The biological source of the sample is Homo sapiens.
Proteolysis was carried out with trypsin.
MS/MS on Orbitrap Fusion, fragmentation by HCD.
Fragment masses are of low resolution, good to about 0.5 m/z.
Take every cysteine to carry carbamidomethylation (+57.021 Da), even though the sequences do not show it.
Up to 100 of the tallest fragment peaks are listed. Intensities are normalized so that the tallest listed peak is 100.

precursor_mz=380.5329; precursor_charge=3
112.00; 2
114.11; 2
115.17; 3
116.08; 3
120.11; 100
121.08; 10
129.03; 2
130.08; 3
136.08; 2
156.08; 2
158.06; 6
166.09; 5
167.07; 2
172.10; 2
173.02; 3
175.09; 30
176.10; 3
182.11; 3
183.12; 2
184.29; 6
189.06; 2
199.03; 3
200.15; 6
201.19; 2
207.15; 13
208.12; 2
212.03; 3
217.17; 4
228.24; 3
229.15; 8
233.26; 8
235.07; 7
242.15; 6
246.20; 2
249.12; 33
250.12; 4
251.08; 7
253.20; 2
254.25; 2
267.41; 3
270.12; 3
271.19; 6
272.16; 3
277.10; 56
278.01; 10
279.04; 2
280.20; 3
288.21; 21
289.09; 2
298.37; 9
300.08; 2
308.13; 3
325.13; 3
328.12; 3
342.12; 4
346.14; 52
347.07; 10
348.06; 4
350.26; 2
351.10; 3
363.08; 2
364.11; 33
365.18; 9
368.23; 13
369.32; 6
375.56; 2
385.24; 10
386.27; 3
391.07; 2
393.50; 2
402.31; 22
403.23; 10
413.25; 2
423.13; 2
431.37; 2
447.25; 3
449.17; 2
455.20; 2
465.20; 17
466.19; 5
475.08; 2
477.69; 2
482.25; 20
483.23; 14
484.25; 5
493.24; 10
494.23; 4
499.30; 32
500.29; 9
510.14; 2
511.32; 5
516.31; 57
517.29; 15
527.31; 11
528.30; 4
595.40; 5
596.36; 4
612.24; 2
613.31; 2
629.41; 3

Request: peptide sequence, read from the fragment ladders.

In neutral form, the 3+ precursor at m/z 380.5329 has a mass of 1138.577 Da.

y ladder as read from the C-terminus, with water plus a proton (19.018) as the base:
y1 175.09: +156.07 = R
y2 288.21: +113.12 = L/I
y3 402.31: +114.10 = N
y4 516.31: +114.00 = N
y5 629.41: +113.10 = L/I
Interval from the last y ion to the full peptide (MH+): 510.17 = an open gap

b series (read from the N-terminus; start 1.007, a proton):
b2 277.10: +276.09 = tentatively E + F, or E + M(+15.99), or L/I + Y, order unknown
b3 364.11: +87.01 = S

Joining the ladders at b 364.11 and y 629.41: 147.07 = F

What the steps support is <276.09>SFLNNLR; they leave the rest open. Any L could be I.

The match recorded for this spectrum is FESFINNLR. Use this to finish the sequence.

276.09: FE, 276.111 by calculation
Peptide mass: 1138.577 Da (calculated).

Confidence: 99%
What each peak is: immonium F = 120.11 | y4 = 516.31 | b2 = 277.10 | b3-H2O = 346.14 | a2 = 249.12 | b3 = 364.11 | y1 = 175.09 | y3 = 402.31 | y2 = 288.21 | y4 iso1 = 517.29 | b4-H2O = 493.24 | y3-NH3 = 385.24 | b3 iso1 = 365.18 | b4-H2O iso1 = 494.23 | y5 = 629.41 | y3-NH3 iso1 = 386.27